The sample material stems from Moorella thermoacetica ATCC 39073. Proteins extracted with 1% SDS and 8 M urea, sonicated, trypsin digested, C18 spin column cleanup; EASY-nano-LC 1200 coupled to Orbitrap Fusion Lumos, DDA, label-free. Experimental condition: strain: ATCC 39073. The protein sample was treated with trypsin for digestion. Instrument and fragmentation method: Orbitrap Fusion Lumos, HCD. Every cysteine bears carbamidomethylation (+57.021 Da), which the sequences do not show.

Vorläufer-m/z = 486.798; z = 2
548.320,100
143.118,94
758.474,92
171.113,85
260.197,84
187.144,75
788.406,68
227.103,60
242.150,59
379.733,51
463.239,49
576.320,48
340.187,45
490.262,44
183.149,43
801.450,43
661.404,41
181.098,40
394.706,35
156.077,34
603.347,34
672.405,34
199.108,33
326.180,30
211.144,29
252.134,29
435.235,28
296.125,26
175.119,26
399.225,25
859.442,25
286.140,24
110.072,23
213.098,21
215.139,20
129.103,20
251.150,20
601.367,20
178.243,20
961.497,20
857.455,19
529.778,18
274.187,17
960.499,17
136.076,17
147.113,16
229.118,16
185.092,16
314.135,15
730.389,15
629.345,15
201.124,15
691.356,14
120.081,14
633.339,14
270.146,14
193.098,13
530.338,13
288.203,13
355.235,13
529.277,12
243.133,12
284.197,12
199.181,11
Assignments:
175.119  y1
435.235  y3
548.320  y4
661.404  y5
379.733  y6^2
215.139  b2
187.144  a2
284.197  a3
136.076  imm(Y)
Candidate: TLPLLYPR
Assignment confidence: 0.95
Monoisotopic mass: 971.5804 Da | Share of listed intensity explained: 18% | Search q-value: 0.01 | Measured neutral mass: 971.581 Da
Another precursor seems to contribute: FRPVEEVISEVR [z=3] - y2 274.187, y4 490.262, y5 603.347, b5 629.345, b7 857.455, y8 960.499